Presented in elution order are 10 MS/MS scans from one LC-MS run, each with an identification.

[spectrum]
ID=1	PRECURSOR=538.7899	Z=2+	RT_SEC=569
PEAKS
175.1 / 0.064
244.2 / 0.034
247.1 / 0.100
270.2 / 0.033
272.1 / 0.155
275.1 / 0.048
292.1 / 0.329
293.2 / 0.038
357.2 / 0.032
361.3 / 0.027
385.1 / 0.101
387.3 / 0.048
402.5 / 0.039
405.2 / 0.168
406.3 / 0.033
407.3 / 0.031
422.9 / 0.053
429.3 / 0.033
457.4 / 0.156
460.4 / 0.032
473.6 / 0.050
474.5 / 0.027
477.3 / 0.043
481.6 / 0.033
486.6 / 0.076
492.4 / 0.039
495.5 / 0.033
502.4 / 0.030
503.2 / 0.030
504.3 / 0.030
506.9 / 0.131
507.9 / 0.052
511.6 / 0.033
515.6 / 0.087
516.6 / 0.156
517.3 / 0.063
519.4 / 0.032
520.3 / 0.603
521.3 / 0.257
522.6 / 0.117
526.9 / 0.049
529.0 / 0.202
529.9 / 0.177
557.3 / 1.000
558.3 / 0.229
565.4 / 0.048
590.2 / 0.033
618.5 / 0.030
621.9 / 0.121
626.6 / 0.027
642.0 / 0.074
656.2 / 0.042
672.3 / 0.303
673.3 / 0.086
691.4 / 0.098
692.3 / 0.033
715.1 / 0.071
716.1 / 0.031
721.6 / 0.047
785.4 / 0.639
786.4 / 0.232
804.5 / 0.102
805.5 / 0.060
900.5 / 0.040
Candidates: {"YKLDPSTPR": 0.99}
From protein: Uncharacterized protein (Tb11.01.3300, Q383D1)
Taxon: Trypanosoma brucei
Assigned peaks: y1 at 175.1, y2 at 272.1, b2-17 at 275.1, b2 at 292.1, b3-18 at 387.3, b3 at 405.2, b3+i at 406.3, y8^2 at 457.4, b4 at 520.3, b4+i at 521.3, y5 at 557.3, y5+i at 558.3, y6 at 672.3, y6+i at 673.3, y7 at 785.4, y7+i at 786.4

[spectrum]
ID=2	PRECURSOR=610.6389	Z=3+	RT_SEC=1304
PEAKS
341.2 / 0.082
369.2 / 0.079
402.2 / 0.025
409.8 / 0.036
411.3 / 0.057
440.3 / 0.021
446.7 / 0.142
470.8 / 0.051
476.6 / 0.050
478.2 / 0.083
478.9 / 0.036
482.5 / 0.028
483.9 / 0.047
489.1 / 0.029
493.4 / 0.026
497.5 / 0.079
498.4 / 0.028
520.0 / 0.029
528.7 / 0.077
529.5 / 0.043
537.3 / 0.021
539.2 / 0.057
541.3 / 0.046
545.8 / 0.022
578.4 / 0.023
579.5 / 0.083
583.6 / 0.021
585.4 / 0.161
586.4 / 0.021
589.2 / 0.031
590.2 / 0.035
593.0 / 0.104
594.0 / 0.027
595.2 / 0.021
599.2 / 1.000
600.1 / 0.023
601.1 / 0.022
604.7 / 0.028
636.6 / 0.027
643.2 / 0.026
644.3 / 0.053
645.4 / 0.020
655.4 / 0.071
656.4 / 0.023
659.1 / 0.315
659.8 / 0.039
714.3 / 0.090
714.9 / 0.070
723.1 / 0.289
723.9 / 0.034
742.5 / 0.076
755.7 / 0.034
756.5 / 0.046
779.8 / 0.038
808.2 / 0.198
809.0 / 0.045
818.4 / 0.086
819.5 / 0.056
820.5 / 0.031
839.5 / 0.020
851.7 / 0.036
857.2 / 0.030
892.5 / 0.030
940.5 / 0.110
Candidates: {"QSGIQFLTHYNTHQR": 0.99}
From protein: Enoyl-CoA hydratase/isomerase domain-containing protein (Tb11.01.1910, Q383R4)
Taxon: Trypanosoma brucei
Assigned peaks: y3 at 440.3, y7^2 at 478.2, y4 at 541.3, b10-18^2 at 579.5, y9^2 at 585.4, y5 at 655.4, y5+i at 656.4, y10^2 at 659.1, y11-18^2 or y11-17^2 at 714.3, y11^2 at 723.1, y13^2 at 808.2, y6 at 818.4, y6+i at 819.5

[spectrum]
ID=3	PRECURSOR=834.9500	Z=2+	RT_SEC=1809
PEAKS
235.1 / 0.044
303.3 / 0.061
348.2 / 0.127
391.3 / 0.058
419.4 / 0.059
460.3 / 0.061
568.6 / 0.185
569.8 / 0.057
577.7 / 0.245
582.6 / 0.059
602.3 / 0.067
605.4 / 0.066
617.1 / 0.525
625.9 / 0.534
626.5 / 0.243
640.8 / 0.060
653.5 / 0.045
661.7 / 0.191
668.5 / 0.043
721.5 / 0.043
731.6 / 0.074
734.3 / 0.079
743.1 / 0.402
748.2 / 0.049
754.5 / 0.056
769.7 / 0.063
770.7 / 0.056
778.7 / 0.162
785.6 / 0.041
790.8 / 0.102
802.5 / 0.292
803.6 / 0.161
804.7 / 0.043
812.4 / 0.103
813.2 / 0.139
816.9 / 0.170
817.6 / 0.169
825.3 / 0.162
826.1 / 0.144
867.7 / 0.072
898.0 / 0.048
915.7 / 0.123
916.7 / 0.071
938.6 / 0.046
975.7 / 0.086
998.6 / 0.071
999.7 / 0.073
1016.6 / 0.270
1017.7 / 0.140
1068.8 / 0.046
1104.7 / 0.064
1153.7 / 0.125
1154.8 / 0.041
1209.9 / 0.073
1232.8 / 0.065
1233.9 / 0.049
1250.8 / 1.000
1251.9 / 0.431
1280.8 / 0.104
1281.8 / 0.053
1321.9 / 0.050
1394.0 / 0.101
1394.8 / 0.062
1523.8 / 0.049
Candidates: {"IAYAPHTIAEAAAIEK": 0.99}
From protein: 3-beta hydroxysteroid dehydrogenase/isomerase domain-containing protein (Tb10.05.0070, Q388N6)
Taxon: Trypanosoma brucei
Assigned peaks: b3 at 348.2, a4 at 391.3, b4 at 419.4, y4 at 460.3, y11-18^2 at 568.6, y11^2 at 577.7, y6 at 602.3, b12^2 at 605.4, y12-18^2 at 617.1, y12^2 at 625.9, b6 at 653.5, y13^2 at 661.7, y7 at 731.6, y14^2 at 743.1, b7 at 754.5, y15^2 at 778.7, y8-17 at 785.6, y8 at 802.5, y8+i at 803.6, y9 at 915.7, y9+i at 916.7, b9 at 938.6, y10-18 at 998.6, y10-17 at 999.7, y10 at 1016.6, y10+i at 1017.7, y11 at 1153.7, y11+i at 1154.8, y12-18 at 1232.8, y12-18+i at 1233.9, y12 at 1250.8, y12+i at 1251.9, b13 at 1280.8, b13+i at 1281.8, y13 at 1321.9, b14 at 1394.0, b14+i at 1394.8

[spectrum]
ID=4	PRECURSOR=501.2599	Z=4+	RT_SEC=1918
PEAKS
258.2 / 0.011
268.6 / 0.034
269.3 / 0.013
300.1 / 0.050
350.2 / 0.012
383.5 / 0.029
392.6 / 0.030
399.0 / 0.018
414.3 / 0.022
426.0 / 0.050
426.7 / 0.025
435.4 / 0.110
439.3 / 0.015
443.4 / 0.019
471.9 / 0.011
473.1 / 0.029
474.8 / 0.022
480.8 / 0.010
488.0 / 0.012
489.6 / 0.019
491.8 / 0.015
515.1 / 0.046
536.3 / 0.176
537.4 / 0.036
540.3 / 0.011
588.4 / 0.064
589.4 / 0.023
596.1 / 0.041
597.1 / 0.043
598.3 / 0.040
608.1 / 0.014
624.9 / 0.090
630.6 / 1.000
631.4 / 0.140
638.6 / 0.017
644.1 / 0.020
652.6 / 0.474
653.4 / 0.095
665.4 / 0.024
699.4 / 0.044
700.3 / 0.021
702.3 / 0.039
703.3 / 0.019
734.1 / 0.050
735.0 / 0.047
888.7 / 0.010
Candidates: {"LPRPQALHDFQYPYEK": 0.90}
From protein: Uncharacterized protein (Tb11.01.6620, Q381T7)
Taxon: Trypanosoma brucei
Assigned peaks: y4^2 at 268.6, y6^2 at 414.3, b11^3 at 435.4, b9^2 at 515.1, y4 at 536.3, y4+i at 537.4, b10^2 at 588.4, y15^3 at 630.6, b11^2 at 652.6, y5 at 699.4, y5+i at 700.3, b12^2 at 734.1

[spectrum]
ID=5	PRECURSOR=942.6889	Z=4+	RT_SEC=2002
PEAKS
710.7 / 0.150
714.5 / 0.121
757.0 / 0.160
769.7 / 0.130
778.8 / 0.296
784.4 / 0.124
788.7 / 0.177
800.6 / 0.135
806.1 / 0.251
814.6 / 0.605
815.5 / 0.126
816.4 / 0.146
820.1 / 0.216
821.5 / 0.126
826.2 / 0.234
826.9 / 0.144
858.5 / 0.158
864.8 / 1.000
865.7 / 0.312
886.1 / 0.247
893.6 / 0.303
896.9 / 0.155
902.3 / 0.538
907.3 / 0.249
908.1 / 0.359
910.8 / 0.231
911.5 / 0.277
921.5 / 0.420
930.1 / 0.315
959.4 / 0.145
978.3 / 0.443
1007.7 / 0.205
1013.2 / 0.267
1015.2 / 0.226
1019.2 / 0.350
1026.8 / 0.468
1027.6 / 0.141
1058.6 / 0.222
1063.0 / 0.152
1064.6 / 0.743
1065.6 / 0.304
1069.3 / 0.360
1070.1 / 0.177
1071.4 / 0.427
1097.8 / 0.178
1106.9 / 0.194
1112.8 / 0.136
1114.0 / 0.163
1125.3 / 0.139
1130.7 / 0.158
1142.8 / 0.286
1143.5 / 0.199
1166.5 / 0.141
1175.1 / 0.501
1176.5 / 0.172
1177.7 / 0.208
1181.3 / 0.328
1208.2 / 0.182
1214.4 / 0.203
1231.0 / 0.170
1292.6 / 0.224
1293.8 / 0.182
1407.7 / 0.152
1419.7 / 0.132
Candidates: {"KVDSFHANTQYQHAWPLLSHDDLGNSDQSNNTK": 0.99}
From protein: Uncharacterized protein (Tb11.02.3180, Q385L8)
Taxon: Trypanosoma brucei
Assigned peaks: b12^2 at 710.7, b6 at 714.5, b14^2 at 814.6, b22^3 at 864.8, y8 at 893.6, b23^3 at 902.3, b24^3 at 921.5, y18^2 at 978.3, y9 at 1007.7, y27^3 at 1019.2, b27^3 at 1026.8, y10 at 1064.6, y10+i at 1065.6, b18^2 at 1069.3, y19^2 at 1071.4, y20^2 at 1106.9, b19^2 at 1112.8, y21^2 at 1175.1, y11 at 1177.7, b20^2 at 1181.3, y12 at 1292.6, y12+i at 1293.8, y13 at 1407.7, b12 at 1419.7

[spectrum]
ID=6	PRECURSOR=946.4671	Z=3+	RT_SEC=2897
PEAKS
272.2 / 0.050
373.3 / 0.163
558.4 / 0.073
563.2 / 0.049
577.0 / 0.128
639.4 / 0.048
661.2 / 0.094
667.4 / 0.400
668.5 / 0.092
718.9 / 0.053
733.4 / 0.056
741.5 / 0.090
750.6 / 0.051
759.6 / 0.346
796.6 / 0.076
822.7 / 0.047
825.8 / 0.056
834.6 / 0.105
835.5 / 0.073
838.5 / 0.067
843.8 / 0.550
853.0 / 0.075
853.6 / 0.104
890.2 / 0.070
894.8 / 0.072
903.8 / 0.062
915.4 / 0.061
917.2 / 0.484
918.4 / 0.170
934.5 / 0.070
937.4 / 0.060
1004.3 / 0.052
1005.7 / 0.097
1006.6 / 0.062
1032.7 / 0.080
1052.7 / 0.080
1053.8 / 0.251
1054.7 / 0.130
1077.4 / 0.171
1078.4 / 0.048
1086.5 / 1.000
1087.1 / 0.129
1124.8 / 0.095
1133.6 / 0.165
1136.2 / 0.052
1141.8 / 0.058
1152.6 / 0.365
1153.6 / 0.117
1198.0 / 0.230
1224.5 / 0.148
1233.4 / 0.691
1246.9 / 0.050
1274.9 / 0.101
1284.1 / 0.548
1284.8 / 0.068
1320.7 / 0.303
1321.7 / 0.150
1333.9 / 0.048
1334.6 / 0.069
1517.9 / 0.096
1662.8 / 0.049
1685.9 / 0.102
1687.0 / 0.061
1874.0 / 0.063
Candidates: {"HC(+57.02)AAAGVPLQFPAPSSITNSNC(+57.02)LATPR": 0.99}
From protein: Uncharacterized protein (Tb10.61.0460, Q387T1)
Taxon: Trypanosoma brucei
Assigned peaks: y2 at 272.2, y3 at 373.3, b11^2 at 577.0, a7 at 639.4, b13^2 at 661.2, b7 or y12^2 at 667.4, y14-18^2 at 750.6, y14^2 at 759.6, b16^2 at 796.6, y16-18^2 at 834.6, y16^2 at 843.8, b17^2 at 853.0, y17^2 at 917.2, b20^2 at 1004.3, b10 at 1005.7, b10+i at 1006.6, y9 at 1032.7, y20-18^2 at 1077.4, y20^2 at 1086.5, y10 at 1133.6, b11 at 1152.6, b11+i at 1153.6, b23^2 at 1198.0, b24-18^2 or b24-17^2 at 1224.5, b24^2 at 1233.4, b25-18^2 at 1274.9, b25^2 at 1284.1, b13 at 1320.7, b13+i at 1321.7, y12 at 1333.9, y14 at 1517.9, y16 at 1685.9

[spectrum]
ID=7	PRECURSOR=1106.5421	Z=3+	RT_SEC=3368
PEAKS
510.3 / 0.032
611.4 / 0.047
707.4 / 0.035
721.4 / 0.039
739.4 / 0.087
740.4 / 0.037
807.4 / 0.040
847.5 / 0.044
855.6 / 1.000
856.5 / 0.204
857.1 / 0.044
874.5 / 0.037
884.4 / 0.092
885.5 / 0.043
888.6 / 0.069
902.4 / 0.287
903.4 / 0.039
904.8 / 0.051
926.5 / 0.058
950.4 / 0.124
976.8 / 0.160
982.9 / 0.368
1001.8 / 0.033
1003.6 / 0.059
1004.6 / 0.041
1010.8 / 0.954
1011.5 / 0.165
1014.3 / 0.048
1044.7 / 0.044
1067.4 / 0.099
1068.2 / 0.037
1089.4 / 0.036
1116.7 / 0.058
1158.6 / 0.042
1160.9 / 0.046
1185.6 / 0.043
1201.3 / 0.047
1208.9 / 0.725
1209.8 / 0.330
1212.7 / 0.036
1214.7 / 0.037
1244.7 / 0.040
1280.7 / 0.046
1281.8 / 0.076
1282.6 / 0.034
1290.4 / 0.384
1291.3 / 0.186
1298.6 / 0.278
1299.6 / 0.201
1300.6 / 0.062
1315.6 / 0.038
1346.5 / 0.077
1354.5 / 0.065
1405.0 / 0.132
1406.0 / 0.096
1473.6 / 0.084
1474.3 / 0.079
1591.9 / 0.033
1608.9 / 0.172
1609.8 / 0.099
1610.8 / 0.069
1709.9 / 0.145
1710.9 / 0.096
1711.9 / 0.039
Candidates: {"WWHTQYPWLPNVPPEAAQIDEAQKQER": 0.99}
From protein: Uncharacterized protein (Tb11.01.2340, Q383M2)
Taxon: Trypanosoma brucei
Assigned peaks: b3 at 510.3, b4 at 611.4, b5-18 at 721.4, b5 at 739.4, b5+i at 740.4, y15^2 at 855.6, b6-18 at 884.4, y7 at 888.6, b6 at 902.4, b6+i at 903.4, y25^3 at 982.9, y8 at 1003.6, y8+i at 1004.6, y18^2 at 1010.8, y19^2 at 1067.4, y9 at 1116.7, b8 at 1185.6, y21^2 at 1208.9, y10 at 1244.7, y22^2 at 1290.4, b9 at 1298.6, b9+i at 1299.6, y24^2 at 1405.0, y25^2 at 1473.6, b12-17 at 1591.9, b12 at 1608.9, b12+i at 1609.8, y15 at 1709.9, y15+i at 1710.9

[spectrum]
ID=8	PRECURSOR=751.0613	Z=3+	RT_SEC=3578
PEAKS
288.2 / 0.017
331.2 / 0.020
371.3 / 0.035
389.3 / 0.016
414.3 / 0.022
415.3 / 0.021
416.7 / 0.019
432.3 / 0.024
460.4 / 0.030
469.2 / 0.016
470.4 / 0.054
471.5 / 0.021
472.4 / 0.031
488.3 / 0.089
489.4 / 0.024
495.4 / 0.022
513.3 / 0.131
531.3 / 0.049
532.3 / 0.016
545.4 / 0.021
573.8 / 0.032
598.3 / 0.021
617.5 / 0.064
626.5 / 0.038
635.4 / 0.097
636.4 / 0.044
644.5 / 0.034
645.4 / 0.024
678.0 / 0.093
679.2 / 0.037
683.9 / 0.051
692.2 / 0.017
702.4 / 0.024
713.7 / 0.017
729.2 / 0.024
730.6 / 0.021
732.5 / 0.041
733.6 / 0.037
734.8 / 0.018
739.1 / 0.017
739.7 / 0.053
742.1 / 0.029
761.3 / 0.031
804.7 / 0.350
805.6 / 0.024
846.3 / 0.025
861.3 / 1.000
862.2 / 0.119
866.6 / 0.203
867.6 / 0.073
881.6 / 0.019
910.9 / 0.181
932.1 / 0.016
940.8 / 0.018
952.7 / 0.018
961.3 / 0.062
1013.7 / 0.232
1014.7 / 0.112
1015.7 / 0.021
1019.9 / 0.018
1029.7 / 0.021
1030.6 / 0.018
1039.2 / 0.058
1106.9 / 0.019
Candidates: {"SDQTVISPFQANLIADTFRK": 0.90}
From protein: RNA-editing substrate-binding complex 8 protein HEAT repeats domain-containing protein (Tb10.6k15.0150, Q389W4)
Taxon: Trypanosoma brucei
Assigned peaks: b3 at 331.2, b9^2 at 488.3, b5-18 at 513.3, b5 at 531.3, b5+i at 532.3, y17-18^3 or y17-17^3 at 635.4, b6 at 644.5, y18-18^3 or y18-17^3 at 678.0, y14^2 at 804.7, y15^2 at 861.3, y16^2 at 910.9, y17^2 at 961.3

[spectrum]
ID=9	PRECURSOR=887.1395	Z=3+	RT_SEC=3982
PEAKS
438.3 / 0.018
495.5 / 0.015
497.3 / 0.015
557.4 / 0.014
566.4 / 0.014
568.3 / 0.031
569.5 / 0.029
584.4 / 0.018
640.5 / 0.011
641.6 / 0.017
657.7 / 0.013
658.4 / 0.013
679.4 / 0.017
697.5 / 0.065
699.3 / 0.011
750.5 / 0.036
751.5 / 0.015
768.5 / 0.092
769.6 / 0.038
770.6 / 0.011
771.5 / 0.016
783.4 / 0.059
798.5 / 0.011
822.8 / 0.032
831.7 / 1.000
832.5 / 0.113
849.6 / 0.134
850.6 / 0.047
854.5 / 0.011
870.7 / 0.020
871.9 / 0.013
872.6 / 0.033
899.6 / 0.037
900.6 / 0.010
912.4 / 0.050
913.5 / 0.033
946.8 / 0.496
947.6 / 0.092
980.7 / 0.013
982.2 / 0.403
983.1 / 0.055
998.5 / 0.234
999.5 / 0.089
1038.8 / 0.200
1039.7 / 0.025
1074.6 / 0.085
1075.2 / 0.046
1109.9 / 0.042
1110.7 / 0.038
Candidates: {"EALQAALAMVPPGFEVADVPRPPQR": 0.90}
From protein: Uncharacterized protein (Tb11.01.3500, Q383B7)
Taxon: Trypanosoma brucei
Assigned peaks: b7 at 697.5, b8 at 768.5, b8+i at 769.6, y15^2 at 831.7, y7 at 849.6, y7+i at 850.6, b9 at 899.6, b9+i at 900.6, y17^2 at 946.8, y18^2 at 982.2, b10 at 998.5, b10+i at 999.5, y19^2 at 1038.8, y20^2 at 1074.6, y21^2 at 1109.9

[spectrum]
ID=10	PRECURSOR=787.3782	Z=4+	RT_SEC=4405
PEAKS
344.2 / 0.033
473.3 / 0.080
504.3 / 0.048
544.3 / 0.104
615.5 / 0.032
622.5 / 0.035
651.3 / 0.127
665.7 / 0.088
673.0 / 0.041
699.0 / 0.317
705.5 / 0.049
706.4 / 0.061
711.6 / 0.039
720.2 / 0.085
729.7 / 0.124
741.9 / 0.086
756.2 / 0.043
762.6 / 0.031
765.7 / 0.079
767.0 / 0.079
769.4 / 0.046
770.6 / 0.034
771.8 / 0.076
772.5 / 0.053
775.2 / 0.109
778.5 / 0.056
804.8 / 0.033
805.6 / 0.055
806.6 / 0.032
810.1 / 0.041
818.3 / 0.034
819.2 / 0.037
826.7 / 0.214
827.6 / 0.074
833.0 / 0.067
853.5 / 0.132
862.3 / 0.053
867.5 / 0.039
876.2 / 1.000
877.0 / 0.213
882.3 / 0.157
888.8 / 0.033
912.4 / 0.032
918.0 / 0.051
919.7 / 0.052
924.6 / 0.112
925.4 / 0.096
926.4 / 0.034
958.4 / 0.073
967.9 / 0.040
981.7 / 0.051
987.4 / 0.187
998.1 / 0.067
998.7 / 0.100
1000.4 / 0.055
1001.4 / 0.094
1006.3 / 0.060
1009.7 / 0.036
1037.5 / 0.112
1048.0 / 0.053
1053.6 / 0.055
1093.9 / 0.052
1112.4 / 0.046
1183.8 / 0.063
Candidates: {"TGIHYSDVLDHWVQVPM(+15.99)VEAAMFEVEK": 0.90}
From protein: 39S ribosomal protein L28, mitochondrial (Tb06.4F7.280, Q586A2)
Taxon: Trypanosoma brucei
Assigned peaks: y4 at 504.3, y5 at 651.3, b18^3 or y12^2 at 699.0, b19^3 at 741.9, b13^2 at 762.6, b14^2 at 826.7, y7 at 853.5, b15^2 at 876.2, y8 or b16^2 at 924.6, b17^2 at 998.1, y9 at 1053.6, b19^2 at 1112.4

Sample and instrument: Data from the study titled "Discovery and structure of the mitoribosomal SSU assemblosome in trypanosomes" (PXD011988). Sample source (organism): Trypanosoma brucei brucei TREU927. The sample: strain: TREU927; material: affinity-purified mitoribosomal small subunit assembly intermediate. The digestion used trypsin. Tandem mass spectra were obtained on LTQ Orbitrap Elite. Fragment m/z values are accurate only to about 0.5.